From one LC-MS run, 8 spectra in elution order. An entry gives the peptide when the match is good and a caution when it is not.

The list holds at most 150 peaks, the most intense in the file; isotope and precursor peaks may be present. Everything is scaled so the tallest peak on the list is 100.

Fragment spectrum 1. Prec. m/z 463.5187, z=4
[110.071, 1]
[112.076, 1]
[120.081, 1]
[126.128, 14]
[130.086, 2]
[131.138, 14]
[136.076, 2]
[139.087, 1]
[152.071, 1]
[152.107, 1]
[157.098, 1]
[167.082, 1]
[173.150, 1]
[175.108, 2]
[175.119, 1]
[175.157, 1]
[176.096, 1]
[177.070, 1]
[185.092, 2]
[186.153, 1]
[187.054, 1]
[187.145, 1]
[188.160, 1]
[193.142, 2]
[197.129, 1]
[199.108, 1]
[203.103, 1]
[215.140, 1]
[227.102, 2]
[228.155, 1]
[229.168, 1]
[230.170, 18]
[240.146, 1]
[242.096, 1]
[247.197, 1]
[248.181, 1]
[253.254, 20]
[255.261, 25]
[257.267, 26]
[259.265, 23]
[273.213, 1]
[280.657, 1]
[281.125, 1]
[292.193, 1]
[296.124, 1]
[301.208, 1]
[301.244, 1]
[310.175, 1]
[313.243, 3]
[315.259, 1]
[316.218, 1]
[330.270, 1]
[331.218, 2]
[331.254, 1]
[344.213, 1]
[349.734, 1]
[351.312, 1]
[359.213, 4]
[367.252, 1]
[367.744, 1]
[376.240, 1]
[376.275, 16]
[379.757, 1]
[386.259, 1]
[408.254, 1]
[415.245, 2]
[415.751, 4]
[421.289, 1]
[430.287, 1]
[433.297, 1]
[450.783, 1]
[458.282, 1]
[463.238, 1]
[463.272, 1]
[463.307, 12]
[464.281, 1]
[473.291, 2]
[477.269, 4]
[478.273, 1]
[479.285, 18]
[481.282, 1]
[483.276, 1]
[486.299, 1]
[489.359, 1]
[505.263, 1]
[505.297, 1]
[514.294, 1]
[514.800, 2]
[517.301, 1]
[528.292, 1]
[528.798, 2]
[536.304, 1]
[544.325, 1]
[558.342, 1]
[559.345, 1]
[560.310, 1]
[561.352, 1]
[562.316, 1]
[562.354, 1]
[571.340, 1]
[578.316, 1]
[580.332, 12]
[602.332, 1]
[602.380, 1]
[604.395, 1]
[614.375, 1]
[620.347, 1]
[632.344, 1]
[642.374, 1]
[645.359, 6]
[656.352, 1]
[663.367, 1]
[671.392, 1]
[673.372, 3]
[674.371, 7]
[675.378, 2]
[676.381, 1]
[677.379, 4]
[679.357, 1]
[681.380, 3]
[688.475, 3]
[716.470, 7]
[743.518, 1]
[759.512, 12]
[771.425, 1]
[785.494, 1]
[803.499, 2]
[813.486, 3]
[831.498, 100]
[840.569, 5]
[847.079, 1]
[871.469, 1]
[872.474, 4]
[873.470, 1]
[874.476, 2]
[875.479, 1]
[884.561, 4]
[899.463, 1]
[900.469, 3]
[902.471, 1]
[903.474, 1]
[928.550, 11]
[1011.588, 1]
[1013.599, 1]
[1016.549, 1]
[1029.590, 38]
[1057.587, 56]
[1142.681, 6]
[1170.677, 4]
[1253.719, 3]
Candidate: [+229.1629]-EK[+229.1629]DPELTTCK[+229.1629]
Confidence: 90%
Organism: Pisum sativum | Observed mass: 1850.046 Da
Assignments:
b(3)	831.498
b(5)	1057.587
y(2)	479.285
whole tag	230.170
y(1)	376.275
reporter	131.138
reporter	126.128
y(3)	580.332
b(4)	928.550
b(2)	716.470
a(6)	1142.681
b(6)	1170.677
b(1)	359.213
a(2)	688.475
y(4)	681.380
b(7)-H2O	1253.719
b(3)-H2O	813.486
internal-PE	227.102
internal-TT-H2O	185.092
a(3)	803.499
a(1)	331.218
internal-TT-CO	175.108
internal-K[+229.1629]D	473.291
internal-PE-CO	199.108
b(2)-H2O^2	349.734
internal-LT	215.140
internal-TT	203.103
internal-LT-H2O	197.129
y(4)-H2O	663.367
internal-LT-CO	187.145
y(3)-H2O	562.316
y(2)^2	240.146

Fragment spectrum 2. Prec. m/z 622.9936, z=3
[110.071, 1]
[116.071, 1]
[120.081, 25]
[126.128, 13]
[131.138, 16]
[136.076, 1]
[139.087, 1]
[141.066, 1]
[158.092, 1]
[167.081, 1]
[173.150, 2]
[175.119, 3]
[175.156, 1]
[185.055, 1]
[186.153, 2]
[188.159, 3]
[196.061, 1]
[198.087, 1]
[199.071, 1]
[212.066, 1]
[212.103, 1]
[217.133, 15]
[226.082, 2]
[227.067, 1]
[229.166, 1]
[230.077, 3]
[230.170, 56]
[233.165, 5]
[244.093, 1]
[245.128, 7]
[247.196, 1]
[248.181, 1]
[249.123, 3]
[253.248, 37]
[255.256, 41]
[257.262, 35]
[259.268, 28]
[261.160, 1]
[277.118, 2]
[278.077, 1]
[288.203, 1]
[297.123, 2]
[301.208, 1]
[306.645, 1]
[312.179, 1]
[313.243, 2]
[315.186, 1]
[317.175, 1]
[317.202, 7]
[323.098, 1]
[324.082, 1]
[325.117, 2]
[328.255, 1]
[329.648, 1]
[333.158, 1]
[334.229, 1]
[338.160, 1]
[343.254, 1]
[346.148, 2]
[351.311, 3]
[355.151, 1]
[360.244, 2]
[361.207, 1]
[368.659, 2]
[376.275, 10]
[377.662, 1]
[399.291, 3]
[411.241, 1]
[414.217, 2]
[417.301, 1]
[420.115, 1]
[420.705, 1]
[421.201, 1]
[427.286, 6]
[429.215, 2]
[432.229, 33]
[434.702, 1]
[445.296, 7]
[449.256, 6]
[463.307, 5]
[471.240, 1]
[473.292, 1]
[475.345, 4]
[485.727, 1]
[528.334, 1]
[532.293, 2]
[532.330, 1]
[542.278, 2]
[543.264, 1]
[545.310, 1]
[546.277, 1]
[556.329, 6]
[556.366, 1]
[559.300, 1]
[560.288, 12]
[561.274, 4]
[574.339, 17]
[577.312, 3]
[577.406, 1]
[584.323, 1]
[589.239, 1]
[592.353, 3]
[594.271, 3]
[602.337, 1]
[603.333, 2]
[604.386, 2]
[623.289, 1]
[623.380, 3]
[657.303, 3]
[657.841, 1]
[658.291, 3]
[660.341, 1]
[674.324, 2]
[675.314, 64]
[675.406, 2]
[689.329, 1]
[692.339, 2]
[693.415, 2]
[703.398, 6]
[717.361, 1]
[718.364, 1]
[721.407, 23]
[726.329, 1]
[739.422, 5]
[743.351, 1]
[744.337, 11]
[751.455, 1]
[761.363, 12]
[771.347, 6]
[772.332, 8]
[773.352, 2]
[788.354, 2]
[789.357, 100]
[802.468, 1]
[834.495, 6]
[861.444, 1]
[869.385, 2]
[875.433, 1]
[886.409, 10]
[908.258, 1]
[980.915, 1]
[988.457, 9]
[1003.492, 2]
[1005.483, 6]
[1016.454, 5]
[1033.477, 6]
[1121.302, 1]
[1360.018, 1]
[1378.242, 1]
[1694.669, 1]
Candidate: no confident match
Observed mass: 1865.959 Da

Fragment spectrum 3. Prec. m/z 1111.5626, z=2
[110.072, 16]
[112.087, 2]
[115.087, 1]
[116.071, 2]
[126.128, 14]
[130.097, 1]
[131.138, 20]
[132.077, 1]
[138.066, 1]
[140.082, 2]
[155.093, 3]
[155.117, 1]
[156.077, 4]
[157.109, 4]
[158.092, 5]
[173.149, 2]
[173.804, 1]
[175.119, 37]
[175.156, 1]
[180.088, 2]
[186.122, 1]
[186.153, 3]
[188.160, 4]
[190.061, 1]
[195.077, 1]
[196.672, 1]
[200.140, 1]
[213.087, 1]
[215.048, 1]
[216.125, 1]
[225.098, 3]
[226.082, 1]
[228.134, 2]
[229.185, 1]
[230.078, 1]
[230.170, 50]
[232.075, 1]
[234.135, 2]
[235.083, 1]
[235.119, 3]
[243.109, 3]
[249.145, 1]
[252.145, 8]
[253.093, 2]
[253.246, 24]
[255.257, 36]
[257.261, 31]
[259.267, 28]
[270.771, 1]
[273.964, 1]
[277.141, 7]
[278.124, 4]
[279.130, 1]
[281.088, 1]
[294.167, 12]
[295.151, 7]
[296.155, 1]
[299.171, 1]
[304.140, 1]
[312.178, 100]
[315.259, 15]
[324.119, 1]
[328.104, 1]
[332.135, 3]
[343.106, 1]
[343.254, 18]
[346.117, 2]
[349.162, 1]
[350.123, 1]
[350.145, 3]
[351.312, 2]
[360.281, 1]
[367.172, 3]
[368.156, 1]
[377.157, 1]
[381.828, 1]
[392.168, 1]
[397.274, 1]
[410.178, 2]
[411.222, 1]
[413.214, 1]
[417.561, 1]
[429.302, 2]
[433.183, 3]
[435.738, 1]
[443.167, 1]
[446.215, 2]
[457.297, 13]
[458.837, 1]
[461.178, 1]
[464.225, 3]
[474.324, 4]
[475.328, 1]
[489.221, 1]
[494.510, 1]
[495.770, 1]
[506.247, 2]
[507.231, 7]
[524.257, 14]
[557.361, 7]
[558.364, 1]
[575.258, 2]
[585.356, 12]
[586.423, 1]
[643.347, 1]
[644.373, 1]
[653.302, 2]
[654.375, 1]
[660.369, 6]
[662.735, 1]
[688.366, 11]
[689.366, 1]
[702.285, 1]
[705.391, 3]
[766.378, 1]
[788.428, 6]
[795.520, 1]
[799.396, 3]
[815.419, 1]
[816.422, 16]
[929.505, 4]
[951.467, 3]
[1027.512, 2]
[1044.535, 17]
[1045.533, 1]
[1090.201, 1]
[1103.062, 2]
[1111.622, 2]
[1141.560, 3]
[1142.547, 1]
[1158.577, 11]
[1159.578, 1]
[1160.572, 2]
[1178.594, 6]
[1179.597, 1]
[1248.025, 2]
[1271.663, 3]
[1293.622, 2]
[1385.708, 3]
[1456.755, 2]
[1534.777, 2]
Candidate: [+229.1629]-LNQCQLDNINALEPDHR
Confidence: 90%
Observed mass: 2221.111 Da
Assignments:
y(2)	312.178
whole tag	230.170
y(1)	175.119
reporter	131.138
b(1)	343.254
b(7)	1044.535
immonium H	110.072
b(5)	816.422
a(1)	315.259
reporter	126.128
y(4)	524.257
b(2)	457.297
b(3)	585.356
y(2)-H2O	294.167
b(8)	1158.577
b(4)	688.366
a(3)	557.361
y(2)-NH3	295.151
y(4)-NH3	507.231
y(10)	1178.594
a(4)	660.369
a(5)	788.428
y(1)-NH3	158.092
y(1)-H2O	157.109
b(6)	929.505
b(9)	1271.663
internal-PDH	350.145
internal-NQ	243.109
y(8)	951.467
b(10)	1385.708
b(5)-NH3	799.396
internal-DH-CO	225.098
b(8)-NH3	1141.560
b(7)-NH3	1027.512
internal-DH	253.093
y(5)	653.302
a(2)	429.302
y(3)-NH3	410.178
y(4)-H2O	506.247
b(11)	1456.755
y(11)	1293.622
internal-NQC	346.117
y(13)	1534.777
immonium R-NH3	112.087
internal-NI	228.134
y(10)-H2O	1160.572
y(6)	766.378
internal-DN	230.078
b(8)+i	1159.578
internal-INA	299.171
internal-NI-CO	200.140
internal-ALEP	411.222
y(10)+i	1179.597
internal-QC	232.075
internal-NINA	413.214
internal-PD	213.087
b(7)+i	1045.533
a(3)+i	558.364
y(2)-NH3+i	296.155
b(4)+i	689.366

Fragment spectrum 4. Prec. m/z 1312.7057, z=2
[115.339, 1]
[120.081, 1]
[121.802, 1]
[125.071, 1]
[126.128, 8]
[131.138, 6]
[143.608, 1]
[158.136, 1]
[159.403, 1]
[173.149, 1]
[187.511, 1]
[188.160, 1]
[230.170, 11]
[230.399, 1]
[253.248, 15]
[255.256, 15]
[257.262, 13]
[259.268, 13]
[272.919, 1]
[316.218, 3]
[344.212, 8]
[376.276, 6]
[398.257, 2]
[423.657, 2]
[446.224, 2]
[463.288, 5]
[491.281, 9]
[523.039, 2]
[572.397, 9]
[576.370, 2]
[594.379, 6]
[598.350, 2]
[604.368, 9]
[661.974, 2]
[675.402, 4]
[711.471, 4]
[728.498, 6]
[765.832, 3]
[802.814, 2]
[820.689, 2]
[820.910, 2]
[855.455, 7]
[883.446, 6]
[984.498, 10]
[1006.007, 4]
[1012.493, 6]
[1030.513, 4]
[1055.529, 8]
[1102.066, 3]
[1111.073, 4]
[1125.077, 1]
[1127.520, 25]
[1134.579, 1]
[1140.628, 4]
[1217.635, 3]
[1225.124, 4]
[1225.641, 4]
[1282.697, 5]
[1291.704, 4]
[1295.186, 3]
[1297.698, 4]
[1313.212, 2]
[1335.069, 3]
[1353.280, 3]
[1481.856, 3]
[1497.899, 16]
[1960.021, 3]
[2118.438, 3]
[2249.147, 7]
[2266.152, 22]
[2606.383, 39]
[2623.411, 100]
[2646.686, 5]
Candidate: [TMT6plex]-NFLAGEEDNVISQVERPVK[TMT6plex] with a sodium ion in place of a proton (+21.982 Da) (unlocalised)
Confidence: 90%
Observed mass: 2623.397 Da
Assignments:
b(8)	1127.520
y(11)	1497.899
whole tag	230.170
a(7)	984.498
y(3)	572.397
b(2)	491.281
b(3)	604.368
reporter	126.128
b(1)	344.212
b(18)	2249.147
a(6)	855.455
b(6)	883.446
y(1)	376.276
b(7)	1012.493
y(4)	728.498
reporter	131.138
a(2)	463.288
b(4)	675.402
y(4)-NH3	711.471
a(1)	316.218
a(3)	576.370
b(18)^2	1125.077
immonium F	120.081

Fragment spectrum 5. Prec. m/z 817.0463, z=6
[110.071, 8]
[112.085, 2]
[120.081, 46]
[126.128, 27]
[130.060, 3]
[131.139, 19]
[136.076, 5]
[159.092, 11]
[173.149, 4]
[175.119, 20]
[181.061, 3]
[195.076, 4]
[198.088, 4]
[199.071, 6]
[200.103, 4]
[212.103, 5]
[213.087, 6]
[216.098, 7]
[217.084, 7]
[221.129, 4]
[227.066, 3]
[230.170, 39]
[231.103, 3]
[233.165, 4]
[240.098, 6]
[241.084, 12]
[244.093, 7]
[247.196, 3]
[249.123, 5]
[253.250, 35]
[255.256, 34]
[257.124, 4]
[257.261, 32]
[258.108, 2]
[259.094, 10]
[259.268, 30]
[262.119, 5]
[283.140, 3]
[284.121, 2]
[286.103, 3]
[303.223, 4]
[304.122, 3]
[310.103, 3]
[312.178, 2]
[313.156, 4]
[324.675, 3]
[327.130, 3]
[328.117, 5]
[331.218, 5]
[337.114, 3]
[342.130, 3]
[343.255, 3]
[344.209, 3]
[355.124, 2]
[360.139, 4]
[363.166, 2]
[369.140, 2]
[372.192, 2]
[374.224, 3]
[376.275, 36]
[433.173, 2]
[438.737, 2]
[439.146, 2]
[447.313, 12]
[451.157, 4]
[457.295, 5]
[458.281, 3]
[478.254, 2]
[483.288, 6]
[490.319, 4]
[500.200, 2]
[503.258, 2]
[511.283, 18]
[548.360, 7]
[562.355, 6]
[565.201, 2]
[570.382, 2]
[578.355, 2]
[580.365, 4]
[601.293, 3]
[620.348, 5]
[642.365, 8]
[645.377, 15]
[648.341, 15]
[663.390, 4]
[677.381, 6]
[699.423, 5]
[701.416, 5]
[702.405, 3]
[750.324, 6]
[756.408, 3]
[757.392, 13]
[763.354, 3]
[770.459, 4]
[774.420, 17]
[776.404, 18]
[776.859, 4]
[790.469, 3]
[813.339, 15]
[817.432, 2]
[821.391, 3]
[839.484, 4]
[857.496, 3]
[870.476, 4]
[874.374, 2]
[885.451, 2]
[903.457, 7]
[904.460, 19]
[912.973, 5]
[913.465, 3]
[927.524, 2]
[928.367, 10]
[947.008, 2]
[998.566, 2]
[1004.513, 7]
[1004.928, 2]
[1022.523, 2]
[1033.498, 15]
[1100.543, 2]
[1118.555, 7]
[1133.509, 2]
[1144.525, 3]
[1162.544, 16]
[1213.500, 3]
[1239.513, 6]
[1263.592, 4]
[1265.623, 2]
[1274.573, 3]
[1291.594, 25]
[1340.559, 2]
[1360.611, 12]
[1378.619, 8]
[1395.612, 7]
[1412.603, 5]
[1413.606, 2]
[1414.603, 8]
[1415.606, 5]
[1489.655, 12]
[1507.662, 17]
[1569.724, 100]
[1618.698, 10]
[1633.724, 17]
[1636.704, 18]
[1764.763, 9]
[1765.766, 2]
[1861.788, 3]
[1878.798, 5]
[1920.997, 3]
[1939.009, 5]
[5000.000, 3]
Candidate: [TMT6plex]-SGHHQQEEESEEQNEGNSVLSGFSSEFLAQTFNTEED[Dehydrated]TAK[TMT6plex]
Confidence: 55%
Other candidates: [TMT6plex]-SGHHQQEEESEEQNEGNSVLSGFSSEFLAQTFNTEE[Dehydrated]DTAK[TMT6plex] - 35%
Observed mass: 4896.234 Da
Assignments for the first candidate:
immonium F	120.081
whole tag	230.170
y(1)	376.275
reporter	126.128
b(9)	1291.594
reporter	131.139
b(6)	904.460
b(5)	776.404
b(12)	1636.704
b(3)	511.283
b(11)	1507.662
y(5)	774.420
b(8)	1162.544
b(4)	648.341
b(7)	1033.498
y(4)	645.377
y(5)-NH3	757.392
y(2)	447.313
b(11)-H2O	1489.655
b(10)-H2O	1360.611
b(12)-H2O	1618.698
b(13)	1764.763
immonium H	110.071
b(10)	1378.619
y(8)	1118.555
y(3)	548.360
y(6)	903.457
y(7)	1004.513
a(3)	483.288
b(14)	1878.798
a(4)	620.348
a(9)	1263.592
internal-TEE	360.139
b(2)	374.224
y(5)-H2O	756.408
b(14)-NH3	1861.788
b(4)^2	324.675
internal-TEE-H2O	342.130
b(8)-H2O	1144.525
y(9)	1265.623
y(6)-H2O	885.451
b(13)+i	1765.766
y(8)-H2O	1100.543
b(13)-NH3^2	874.374
internal-TFN	363.166

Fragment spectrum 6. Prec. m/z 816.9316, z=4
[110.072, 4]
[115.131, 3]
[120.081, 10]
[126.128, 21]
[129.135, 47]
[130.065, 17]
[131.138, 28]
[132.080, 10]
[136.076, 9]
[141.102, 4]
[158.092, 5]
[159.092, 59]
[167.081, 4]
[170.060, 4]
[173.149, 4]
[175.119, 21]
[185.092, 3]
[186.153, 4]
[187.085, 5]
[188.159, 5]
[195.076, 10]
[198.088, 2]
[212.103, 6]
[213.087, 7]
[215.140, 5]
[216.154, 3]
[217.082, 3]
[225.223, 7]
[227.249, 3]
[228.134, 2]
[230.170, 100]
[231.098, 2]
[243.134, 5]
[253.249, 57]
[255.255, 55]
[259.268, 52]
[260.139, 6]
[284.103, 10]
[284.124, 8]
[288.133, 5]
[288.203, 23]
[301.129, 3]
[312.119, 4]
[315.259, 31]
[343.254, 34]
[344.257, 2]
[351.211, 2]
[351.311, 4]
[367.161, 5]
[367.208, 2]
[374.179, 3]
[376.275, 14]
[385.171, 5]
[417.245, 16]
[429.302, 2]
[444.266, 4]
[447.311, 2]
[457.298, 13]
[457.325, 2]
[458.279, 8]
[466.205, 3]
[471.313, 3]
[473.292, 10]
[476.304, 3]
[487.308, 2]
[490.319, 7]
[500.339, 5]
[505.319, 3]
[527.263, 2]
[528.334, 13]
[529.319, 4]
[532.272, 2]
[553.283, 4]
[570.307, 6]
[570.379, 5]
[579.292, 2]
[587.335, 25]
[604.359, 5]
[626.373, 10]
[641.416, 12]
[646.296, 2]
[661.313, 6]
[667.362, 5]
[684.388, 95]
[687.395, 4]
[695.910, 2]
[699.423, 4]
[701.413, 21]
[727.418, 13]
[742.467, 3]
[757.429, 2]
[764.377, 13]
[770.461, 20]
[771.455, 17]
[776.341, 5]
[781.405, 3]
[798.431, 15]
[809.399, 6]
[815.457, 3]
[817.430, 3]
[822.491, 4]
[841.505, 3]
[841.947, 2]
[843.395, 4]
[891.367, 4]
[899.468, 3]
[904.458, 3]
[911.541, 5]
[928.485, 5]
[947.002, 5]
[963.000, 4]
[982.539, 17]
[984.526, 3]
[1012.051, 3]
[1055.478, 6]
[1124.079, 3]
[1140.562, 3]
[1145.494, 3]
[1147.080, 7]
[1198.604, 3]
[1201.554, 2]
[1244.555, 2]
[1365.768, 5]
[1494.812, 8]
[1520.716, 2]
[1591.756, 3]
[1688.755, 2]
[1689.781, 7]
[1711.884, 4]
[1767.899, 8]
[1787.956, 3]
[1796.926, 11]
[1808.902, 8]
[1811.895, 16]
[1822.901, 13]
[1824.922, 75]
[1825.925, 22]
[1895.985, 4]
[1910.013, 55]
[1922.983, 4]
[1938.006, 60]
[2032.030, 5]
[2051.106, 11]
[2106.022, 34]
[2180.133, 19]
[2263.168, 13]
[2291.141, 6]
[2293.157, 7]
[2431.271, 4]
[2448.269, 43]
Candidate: [TMT6plex]-LNALEPDNRIESEGGLIETWNPN[Ammonia-loss]NK[TMT6plex]
Confidence: 65%
Other candidates: [TMT6plex]-LNALEPDNRIESEGGLIETWNPNN[Ammonia-loss]K[TMT6plex] - 5%
Observed mass: 3263.697 Da
Assignments for the first candidate:
whole tag	230.170
y(4)	684.388
b(15)	1824.922
b(16)	1938.006
immonium W	159.092
a(16)	1910.013
reporter	129.135
b(1)	343.254
a(1)	315.259
reporter	131.138
y(3)	587.335
b(15)+i	1825.925
reporter	126.128
b(5)	770.461
b(18)	2180.133
b(7)	982.539
y(5)	798.431
y(1)	376.275
b(2)	457.298
b(3)	528.334
b(19)-H2O	2263.168
b(4)	641.416
b(17)	2051.106
a(15)	1796.926
y(2)-NH3	473.292
b(14)	1767.899
b(11)	1494.812
y(2)	490.319
y(3)-NH3	570.307
b(10)	1365.768
y(4)-NH3	667.362
a(3)	500.339
y(5)-NH3	781.405
b(15)-NH3^2	904.458
a(5)	742.467
b(1)+i	344.257
a(2)	429.302
internal-GGL	228.134

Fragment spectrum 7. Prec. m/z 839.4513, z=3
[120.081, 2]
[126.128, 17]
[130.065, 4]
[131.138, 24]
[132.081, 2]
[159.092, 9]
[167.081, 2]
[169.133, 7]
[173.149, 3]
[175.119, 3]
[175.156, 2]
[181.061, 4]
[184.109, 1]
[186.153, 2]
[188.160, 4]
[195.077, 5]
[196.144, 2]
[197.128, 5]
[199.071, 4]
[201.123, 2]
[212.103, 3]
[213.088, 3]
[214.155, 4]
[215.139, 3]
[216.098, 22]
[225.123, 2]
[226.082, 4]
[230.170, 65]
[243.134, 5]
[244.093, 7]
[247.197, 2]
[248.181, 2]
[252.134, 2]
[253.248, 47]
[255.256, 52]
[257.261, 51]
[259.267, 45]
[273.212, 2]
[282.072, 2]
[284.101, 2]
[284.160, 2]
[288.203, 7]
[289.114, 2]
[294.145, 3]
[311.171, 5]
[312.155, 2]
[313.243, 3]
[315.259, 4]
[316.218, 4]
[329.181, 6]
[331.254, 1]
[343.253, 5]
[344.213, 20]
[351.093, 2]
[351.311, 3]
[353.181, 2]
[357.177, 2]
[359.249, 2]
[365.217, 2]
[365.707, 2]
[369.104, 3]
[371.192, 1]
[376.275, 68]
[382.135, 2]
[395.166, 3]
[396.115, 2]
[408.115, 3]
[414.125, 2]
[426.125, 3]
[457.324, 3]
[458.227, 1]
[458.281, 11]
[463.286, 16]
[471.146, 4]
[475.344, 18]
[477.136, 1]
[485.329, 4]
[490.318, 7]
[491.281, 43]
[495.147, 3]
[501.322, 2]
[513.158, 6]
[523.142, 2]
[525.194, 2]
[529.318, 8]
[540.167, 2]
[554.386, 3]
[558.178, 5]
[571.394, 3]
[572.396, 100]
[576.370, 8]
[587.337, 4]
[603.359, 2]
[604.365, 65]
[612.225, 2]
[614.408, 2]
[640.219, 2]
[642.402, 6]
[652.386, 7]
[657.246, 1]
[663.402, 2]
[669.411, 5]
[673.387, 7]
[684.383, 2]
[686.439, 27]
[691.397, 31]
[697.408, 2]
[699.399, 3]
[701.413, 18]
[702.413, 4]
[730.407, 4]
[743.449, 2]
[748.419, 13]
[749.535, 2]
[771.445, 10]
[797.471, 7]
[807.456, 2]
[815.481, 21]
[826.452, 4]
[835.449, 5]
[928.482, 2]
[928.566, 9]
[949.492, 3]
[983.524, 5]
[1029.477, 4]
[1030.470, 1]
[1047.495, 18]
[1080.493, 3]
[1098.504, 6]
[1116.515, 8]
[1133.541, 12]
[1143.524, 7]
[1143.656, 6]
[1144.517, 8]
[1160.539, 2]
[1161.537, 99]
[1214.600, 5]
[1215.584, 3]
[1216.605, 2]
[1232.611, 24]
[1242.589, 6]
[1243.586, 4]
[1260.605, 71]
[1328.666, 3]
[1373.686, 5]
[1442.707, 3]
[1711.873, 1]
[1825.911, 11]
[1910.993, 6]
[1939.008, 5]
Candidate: [TMT6plex]-NFLSGSD[Dehydrated]DNVISQIENPVK[TMT6plex]
Confidence: 45%
Other candidates: [TMT6plex]-NFLSGSDD[Dehydrated]NVISQIENPVK[TMT6plex] - 45%
Observed mass: 2515.332 Da
Assignments for the first candidate:
y(3)	572.396
b(9)	1161.537
b(10)	1260.605
y(1)	376.275
b(3)	604.365
whole tag	230.170
b(2)	491.281
b(4)	691.397
y(4)	686.439
reporter	131.138
a(10)	1232.611
internal-SQ	216.098
y(5)	815.481
b(1)	344.213
b(8)	1047.495
y(2)	475.344
reporter	126.128
a(2)	463.286
b(5)	748.419
a(9)	1133.541
y(6)	928.566
a(3)	576.370
b(9)-NH3	1144.517
y(5)-H2O	797.471
b(9)-H2O	1143.524
b(4)-H2O	673.387
internal-PV-CO	169.133
internal-EN	244.093
y(8)	1143.656
b(10)-H2O	1242.589
internal-ISQ	329.181
internal-PV	197.128
internal-NPV	311.171
internal-IE	243.134
y(4)-NH3	669.411
b(11)	1373.686
b(6)	835.449
b(10)-H2O+i	1243.586
b(8)-H2O	1029.477
b(5)-H2O	730.407
a(1)	316.218
b(3)-NH3	587.337
internal-EN-H2O	226.082
internal-NP	212.103
y(3)-H2O	554.386
b(12)-H2O	1442.707
internal-IE-CO	215.139
internal-IEN	357.177
a(4)	663.402
internal-SD[Dehydrated]DN	414.125
internal-LS	201.123
internal-IE-H2O	225.123
immonium F	120.081
y(1)-NH3	359.249
a(6)	807.456
internal-QIE-H2O	353.181
internal-SQIE	458.227
internal-NP-CO	184.109
internal-QIE	371.192

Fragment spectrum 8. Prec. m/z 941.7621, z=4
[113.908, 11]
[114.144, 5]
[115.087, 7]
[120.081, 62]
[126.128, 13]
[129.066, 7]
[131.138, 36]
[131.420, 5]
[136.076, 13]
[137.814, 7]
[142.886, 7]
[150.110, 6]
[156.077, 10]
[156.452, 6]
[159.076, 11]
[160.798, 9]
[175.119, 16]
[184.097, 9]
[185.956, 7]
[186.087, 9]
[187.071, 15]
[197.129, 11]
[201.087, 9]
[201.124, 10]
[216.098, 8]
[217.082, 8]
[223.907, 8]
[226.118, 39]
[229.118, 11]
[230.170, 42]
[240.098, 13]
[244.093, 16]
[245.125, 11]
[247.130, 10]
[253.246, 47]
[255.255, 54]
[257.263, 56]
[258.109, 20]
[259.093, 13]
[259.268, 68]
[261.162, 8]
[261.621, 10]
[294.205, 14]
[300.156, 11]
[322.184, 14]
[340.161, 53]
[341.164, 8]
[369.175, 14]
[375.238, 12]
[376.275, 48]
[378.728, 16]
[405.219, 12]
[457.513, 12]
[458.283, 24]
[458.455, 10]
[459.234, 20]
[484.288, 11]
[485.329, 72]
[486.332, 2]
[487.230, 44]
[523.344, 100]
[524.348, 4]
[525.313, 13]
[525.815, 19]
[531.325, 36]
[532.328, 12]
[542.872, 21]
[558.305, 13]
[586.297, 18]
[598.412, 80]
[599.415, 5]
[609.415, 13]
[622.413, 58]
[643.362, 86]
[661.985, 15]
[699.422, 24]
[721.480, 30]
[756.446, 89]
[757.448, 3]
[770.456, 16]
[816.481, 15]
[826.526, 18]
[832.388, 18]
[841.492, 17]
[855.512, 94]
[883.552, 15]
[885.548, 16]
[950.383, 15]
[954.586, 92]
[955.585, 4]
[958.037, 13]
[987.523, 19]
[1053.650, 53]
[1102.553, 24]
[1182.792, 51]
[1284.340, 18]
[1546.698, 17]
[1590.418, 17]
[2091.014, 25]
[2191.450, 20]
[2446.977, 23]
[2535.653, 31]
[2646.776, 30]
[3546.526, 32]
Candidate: [TMT6plex]-K[Succinyl]GQLVVVPQNFVVAEQAGEEEGLEYVVFK[TMT6plex]
Confidence: 40%
Observed mass: 3763.019 Da
Assignments:
y(2)	523.344
b(5)	855.512
b(6)	954.586
b(4)	756.446
b(3)	643.362
immonium F	120.081
y(3)	622.413
internal-PQN	340.161
b(7)	1053.650
y(1)	376.275
internal-PQNF	487.230
whole tag	230.170
reporter	131.138
y(4)	721.480
b(1)	458.283
internal-AGE	258.109
internal-PQNFV	586.297
b(4)^2	378.728
b(3)^2	322.184
immonium Y	136.076
internal-AGE-H2O	240.098
reporter	126.128
internal-VAE	300.156
internal-PQN+i	341.164
b(6)+i	955.585
y(2)+i	524.348
b(4)+i	757.448

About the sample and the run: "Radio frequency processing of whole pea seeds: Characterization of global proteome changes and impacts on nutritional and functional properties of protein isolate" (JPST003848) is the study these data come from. The sample material stems from Lathyrus oleraceus subsp. oleraceus. Proteins were digested with trypsin. These spectra were measured on Q Exactive.